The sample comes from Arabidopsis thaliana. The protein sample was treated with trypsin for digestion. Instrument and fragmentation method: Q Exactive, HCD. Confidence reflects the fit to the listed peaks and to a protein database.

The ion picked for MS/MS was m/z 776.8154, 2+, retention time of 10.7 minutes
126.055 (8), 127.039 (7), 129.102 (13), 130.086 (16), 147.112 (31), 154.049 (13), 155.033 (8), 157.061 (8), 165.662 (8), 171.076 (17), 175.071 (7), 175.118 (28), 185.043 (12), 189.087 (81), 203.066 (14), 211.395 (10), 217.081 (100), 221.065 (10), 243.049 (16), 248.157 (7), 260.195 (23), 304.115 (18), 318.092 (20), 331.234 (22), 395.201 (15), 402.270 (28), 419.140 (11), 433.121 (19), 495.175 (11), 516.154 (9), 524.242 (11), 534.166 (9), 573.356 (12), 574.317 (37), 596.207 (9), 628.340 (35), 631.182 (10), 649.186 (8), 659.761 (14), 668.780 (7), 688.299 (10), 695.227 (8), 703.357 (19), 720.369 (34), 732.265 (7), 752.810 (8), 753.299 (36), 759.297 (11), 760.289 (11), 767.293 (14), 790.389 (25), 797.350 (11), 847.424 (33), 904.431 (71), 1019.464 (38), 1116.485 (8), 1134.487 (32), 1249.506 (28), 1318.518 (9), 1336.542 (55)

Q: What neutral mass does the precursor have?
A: Neutral mass: 1551.616 Da; formula: (m/z − 1.00728) × 2.

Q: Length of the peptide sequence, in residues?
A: It has 16 residues.

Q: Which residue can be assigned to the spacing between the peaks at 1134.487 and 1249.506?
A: The observed gap, 115.019, agrees with the residue mass of aspartate (D), 115.027.

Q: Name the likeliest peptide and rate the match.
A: SESDDDGGSEGDAAIK
Assignment confidence: 0.99

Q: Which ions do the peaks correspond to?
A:
129.10,y1-18
130.09,y1-17
147.11,y1
175.07,internal-SD-28
189.09,a2
203.07,internal-SD
217.08,b2
260.20,y2
304.12,b3
318.09,internal-SDD
331.23,y3
402.27,y4
419.14,b4
433.12,internal-SDDD
516.15,b5-18
534.17,b5
574.32,y6
631.18,b6-18
649.19,b6
659.76,y14-18^2+
668.78,y14^2+
703.36,y7
790.39,y8
847.42,y9
904.43,y10
1019.46,y11
1116.49,y12-18
1134.49,y12
1249.51,y13
1318.52,y14-18
1336.54,y14

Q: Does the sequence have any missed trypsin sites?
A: Missed sites: 0.